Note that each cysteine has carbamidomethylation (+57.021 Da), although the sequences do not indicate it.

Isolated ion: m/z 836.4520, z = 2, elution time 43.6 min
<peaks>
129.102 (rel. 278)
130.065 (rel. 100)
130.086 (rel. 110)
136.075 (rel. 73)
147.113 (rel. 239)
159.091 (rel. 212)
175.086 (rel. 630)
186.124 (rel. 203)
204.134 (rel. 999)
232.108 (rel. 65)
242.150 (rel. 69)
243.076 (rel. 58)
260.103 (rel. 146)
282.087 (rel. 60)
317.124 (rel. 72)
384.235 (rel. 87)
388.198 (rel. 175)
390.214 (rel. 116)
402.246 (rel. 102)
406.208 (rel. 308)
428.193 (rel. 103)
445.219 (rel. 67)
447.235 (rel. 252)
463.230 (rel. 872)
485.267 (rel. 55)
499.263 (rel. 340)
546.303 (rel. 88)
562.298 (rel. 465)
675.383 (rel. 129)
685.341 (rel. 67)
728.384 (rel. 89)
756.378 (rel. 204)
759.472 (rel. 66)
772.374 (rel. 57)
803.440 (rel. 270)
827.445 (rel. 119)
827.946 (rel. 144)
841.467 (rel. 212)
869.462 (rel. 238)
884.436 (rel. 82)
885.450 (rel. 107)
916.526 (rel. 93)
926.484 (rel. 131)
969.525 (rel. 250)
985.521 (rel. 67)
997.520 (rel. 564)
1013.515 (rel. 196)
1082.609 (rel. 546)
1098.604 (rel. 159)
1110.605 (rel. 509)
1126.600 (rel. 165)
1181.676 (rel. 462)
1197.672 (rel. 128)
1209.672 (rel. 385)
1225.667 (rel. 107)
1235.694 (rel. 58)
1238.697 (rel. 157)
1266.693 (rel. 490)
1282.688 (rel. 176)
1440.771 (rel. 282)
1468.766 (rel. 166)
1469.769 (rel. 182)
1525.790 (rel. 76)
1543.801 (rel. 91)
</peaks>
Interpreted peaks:
mz,ion
759.47,y6
1235.69,y10
1468.77,y12-17
827.45,p-18^2
827.95,p-17^2
136.08,imm. Y
1469.77,y12-17 M+1
Best candidate: VSSYTDFILTKIER
Certainty: 60%

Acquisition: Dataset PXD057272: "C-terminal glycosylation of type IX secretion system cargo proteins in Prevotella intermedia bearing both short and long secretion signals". Organism: Prevotella intermedia ATCC 25611 = DSM 20706. Conditions of this sample: strain: ATCC 25611; medium: brain-heart infusion and tryptic soy broth with hemin, vitamin K and cysteine; time: 24 h growth. For digestion, trypsin was used. For these measurements the instrument was Orbitrap Fusion Lumos.